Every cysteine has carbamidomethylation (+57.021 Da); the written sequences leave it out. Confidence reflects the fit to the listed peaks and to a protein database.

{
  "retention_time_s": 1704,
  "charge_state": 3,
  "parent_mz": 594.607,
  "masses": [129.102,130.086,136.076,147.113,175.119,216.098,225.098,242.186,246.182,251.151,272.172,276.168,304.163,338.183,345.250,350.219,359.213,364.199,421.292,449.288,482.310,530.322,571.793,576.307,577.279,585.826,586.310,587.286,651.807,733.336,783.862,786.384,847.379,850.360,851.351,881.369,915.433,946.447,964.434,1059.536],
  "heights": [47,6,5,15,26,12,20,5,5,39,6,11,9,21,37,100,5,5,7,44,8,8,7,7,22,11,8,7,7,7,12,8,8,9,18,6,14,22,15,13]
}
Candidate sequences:
#1 SQTYESDGKNQANPSR - 90%
Modifications: none
Matched intensity: 13%
Backbone bonds with an ion: 6 of 15
Protein: Disintegrin and metalloproteinase domain-containing protein 9 (ADAM9, Q13443)
Fragment matches:
136.076,imm Y
175.119,y1
216.098,b2
587.286,y11^2+
651.807,y12^2+
733.336,y13^2+
783.862,y14^2+
786.384,y7

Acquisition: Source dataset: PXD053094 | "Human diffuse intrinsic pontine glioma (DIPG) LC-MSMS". organism=Homo sapiens. Sample details: material: anti-Flag immunoprecipitate from whole-cell lysate; extract: Flag affinity pull-down, SDS-PAGE gel bands. Digested with trypsin. Fragment spectra were generated by HCD and measured on Q Exactive HF.